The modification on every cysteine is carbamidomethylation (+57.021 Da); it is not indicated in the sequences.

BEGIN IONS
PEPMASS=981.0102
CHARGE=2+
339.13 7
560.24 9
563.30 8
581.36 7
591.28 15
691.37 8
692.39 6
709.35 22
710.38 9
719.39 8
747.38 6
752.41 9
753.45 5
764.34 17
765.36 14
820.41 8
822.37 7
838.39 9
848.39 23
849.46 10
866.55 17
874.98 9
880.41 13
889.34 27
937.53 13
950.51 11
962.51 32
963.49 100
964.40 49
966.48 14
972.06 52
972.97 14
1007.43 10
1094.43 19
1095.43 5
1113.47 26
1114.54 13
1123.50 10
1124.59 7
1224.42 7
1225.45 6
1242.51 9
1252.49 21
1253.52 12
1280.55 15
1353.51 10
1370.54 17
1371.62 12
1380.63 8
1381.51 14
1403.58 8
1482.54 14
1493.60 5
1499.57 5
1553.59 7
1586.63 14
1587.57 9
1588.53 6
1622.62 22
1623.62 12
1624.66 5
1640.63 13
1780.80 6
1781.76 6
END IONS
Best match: IVR(+6.02)SEQEFQEQLESAR(+6.02)
Match confidence: confident, 99%
Could also be: none close
Mods: a heavy SILAC label on R3 and a heavy SILAC label on R16
Formula: C70[13C]12H133N25O30
Share of listed intensity explained: 48%
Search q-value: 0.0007
Protein: Methylcrotonoyl-CoA carboxylase subunit alpha, mitochondrial (MCCC1, Q96RQ3)
Stretches of unproven order: I1-V2, S14-A15
Labelled peaks:
- y3, 339.13
- y5, 581.36
- b5, 591.28
- y6, 709.35
- y6+i, 710.38
- b6, 719.39
- b12(2+), 747.38
- y7, 838.39
- b7, 848.39
- b7+i, 849.46
- y14(2+), 874.98
- y8, 966.48
- precursor-18(2+), 972.06
- y9, 1113.47
- y9+i, 1114.54
- b9, 1123.50
- b9+i, 1124.59
- y10-18, 1224.42
- y10, 1242.51
- b10, 1252.49
- b10+i, 1253.52
- y11-17, 1353.51
- y11, 1370.54
- y11+i, 1371.62
- b11, 1380.63
- y12-17, 1482.54
- b12, 1493.60
- y12, 1499.57
- y13, 1586.63
- y13+i, 1587.57
- b13, 1622.62
- b13+i, 1623.62
- b15, 1780.80
- b15+i, 1781.76

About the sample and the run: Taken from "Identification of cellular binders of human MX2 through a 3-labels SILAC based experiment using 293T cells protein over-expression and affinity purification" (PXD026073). Sample origin: Homo sapiens. For digestion, trypsin was used. Spectra were acquired on LTQ Orbitrap Velos. Fragments were measured at unit resolution, so match them within 0.5 m/z.